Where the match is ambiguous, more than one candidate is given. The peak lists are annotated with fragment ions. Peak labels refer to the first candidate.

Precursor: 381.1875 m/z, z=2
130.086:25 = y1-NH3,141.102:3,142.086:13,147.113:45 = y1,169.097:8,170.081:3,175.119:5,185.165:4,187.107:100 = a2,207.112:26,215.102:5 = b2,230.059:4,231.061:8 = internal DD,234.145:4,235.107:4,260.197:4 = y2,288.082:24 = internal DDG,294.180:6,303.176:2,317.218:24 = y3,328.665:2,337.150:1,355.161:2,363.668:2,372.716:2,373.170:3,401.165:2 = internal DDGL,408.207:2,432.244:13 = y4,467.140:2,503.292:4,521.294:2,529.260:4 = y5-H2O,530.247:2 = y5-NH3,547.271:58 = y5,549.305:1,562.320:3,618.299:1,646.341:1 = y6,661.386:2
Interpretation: DVDDGLK
Estimated confidence: 99%
Modified residues: none | Calculated monoisotopic mass: 760.3603 Da | Explained intensity: 74% | Bond coverage: 6 of 6 | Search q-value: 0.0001 | Organism: Mus musculus | Stretches of unproven order: none

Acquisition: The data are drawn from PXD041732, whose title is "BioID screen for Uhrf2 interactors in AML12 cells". Sample origin: Mus musculus. The study asks which proteins interact with the ubiquitin ligase Uhrf2 in hepatocytes, since Uhrf2 regulates liver regeneration. AML12 cells with doxycycline-inducible Uhrf2-BioID were biotin-labelled, some also treated with the proteasome inhibitor MG-132, and biotinylated proteins were pulled down with streptavidin for mass spectrometry. The sample: strain: AML12; material: hepatocyte cell line cells; genotype: doxycycline-inducible Uhrf2-BioID; treatment: doxycycline + MG-132; dose: doxycycline 10 ug/ml, MG-132 5 uM; medium: DMEM, 10% FBS, 1% penicillin/streptomycin, 50 uM biotin; extract: streptavidin pull-down of biotinylated proteins. Protein digestion was performed with trypsin. MS used: Q Exactive HF.